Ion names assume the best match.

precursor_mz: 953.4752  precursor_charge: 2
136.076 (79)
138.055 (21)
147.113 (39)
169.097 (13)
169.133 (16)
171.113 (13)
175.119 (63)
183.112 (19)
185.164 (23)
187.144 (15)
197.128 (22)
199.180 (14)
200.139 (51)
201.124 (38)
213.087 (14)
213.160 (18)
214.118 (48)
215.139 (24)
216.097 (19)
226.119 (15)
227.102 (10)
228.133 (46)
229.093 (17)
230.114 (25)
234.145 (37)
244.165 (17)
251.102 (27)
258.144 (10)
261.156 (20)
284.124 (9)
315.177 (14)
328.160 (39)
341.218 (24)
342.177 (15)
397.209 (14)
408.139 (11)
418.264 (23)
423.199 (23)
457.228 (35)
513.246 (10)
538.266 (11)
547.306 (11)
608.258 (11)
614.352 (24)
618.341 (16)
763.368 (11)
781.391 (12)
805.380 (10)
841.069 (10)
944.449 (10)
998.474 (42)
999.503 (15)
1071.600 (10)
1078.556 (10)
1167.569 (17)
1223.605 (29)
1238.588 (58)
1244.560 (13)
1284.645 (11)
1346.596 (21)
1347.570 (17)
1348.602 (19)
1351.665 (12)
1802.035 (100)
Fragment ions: y1 +K 147.113; y2 +S 234.145; y4 +AI 418.264; y5 +E 547.306; y6 +A 618.341; y11 1238.588; y12 +I 1351.665; b2 +VN 214.118; b3 +N 328.160; y14-NH3++ 781.391; b5-NH3 538.266; internal LNI 341.218; internal NNL 342.177; immonium Y 136.076
Putative peptide: VNNLNIAEEQYAEAISK (near certain)
PTMs: none; Calculated mass: 1904.9480 Da; Error: -6.4 ppm; Intensity explained: 28%; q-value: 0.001; Protein's organism: Schistosoma mansoni; Neutral mass: 1904.936 Da; Residues whose order the peaks leave open: V1-N2, L4-N5, A7-Y11, A14-I15

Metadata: Derived from Schistosoma mansoni. Sample details: material: male head; time: adult, 45 days after mouse infection; sex: male. Digestion of the proteins employed trypsin.